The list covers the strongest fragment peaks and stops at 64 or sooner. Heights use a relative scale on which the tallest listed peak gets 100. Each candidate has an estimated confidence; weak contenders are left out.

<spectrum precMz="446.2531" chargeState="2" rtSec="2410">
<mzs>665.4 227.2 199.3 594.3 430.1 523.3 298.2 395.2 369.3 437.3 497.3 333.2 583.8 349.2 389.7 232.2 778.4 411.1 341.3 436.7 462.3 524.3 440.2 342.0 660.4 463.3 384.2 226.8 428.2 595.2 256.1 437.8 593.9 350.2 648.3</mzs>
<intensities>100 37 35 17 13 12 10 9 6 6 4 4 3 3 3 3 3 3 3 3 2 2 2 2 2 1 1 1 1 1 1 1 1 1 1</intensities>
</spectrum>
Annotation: [(232.2, "y2 +GR"), (395.2, "y3 +Y"), (523.3, "y4 +Q"), (594.3, "y5 +A"), (665.4, "y6 +A"), (333.2, "y6^2"), (778.4, "y7 +L"), (389.7, "y7^2"), (227.2, "b2 +LL"), (298.2, "b3 +A"), (369.3, "b4 +A"), (497.3, "b5 +Q"), (660.4, "b6 +Y"), (199.3, "a2"), (341.3, "a4"), (437.3, "precursor-H2O^2"), (524.3, "y4 13C"), (595.2, "y5 13C")]
Potential peptides:
  LLAAQYGR, very strong
Mods: none; Elemental formula: C40H66N12O11; Monoisotopic mass: 890.4974 Da; Mass error: -6.4 ppm; Share of listed intensity explained: 86%; Backbone bonds with an ion: 6 of 7; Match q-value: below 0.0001; Protein match: Acetyltransferase component of pyruvate dehydrogenase complex (AB1Y20_005809, A0AB34J0U7); Location: 203-210; Organism: Prymnesium parvum; Observed mass: 890.492 Da; Residues the ladder does not order: G7-R8

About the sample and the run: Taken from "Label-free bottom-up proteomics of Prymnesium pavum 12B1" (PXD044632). Source species: Prymnesium parvum. Experimental condition: strain: 12B1; material: lyophilized cell pellet; extract: tryptic peptides (urea/SDS lysate). Proteins were cut into peptides with trypsin. The mass spectrometer used was Orbitrap Fusion, with CID as the fragmentation method. Fragment masses are of low resolution, good to about 0.5 m/z.